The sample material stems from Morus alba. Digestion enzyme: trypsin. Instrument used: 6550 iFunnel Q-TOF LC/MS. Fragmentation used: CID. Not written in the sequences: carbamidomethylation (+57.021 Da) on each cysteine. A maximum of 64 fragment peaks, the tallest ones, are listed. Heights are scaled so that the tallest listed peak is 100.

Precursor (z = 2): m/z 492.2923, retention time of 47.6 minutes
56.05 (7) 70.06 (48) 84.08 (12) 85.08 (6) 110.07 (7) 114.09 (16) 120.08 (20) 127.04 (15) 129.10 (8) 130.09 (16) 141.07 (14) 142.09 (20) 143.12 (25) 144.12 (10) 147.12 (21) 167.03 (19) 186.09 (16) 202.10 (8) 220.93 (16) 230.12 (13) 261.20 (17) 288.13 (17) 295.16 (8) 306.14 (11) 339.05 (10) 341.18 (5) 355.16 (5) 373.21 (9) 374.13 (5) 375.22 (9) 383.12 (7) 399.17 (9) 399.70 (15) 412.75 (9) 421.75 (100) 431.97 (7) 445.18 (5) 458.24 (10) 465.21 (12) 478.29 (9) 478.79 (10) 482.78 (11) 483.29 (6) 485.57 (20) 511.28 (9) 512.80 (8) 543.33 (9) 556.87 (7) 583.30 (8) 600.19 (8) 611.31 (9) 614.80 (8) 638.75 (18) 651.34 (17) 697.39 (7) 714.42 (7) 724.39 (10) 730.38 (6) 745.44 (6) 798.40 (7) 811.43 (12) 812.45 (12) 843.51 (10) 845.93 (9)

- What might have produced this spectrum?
  [+27.9949]-IPDKEILK
P(correct): 85%

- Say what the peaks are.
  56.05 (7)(?) 70.06 (48)(immonium P) 84.08 (12)(?) 85.08 (6)(?) 110.07 (7)(?) 114.09 (16)(?) 120.08 (20)(?) 127.04 (15)(?) 129.10 (8)(?) 130.09 (16)(y1-NH3) 141.07 (14)(?) 142.09 (20)(b1) 143.12 (25)(?) 144.12 (10)(?) 147.12 (21)(y1) 167.03 (19)(?) 186.09 (16)(?) 202.10 (8)(?) 220.93 (16)(?) 230.12 (13)(?) 261.20 (17)(?) 288.13 (17)(?) 295.16 (8)(?) 306.14 (11)(?) 339.05 (10)(?) 341.18 (5)(?) 355.16 (5)(?) 373.21 (9)(?) 374.13 (5)(?) 375.22 (9)(?) 383.12 (7)(?) 399.17 (9)(?) 399.70 (15)(?) 412.75 (9)(y7-H2O 2+) 421.75 (100)(y7 2+) 431.97 (7)(?) 445.18 (5)(?) 458.24 (10)(?) 465.21 (12)(?) 478.29 (9)(?) 478.79 (10)(?) 482.78 (11)(?) 483.29 (6)(prec-H2O 2+) 485.57 (20)(?) 511.28 (9)(?) 512.80 (8)(?) 543.33 (9)(?) 556.87 (7)(?) 583.30 (8)(?) 600.19 (8)(?) 611.31 (9)(b5) 614.80 (8)(?) 638.75 (18)(?) 651.34 (17)(?) 697.39 (7)(?) 714.42 (7)(?) 724.39 (10)(b6) 730.38 (6)(?) 745.44 (6)(y6) 798.40 (7)(?) 811.43 (12)(?) 812.45 (12)(?) 843.51 (10)(?) 845.93 (9)(?)

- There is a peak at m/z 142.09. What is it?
  m/z 142.09: b1, the first residue (I), charge 1+.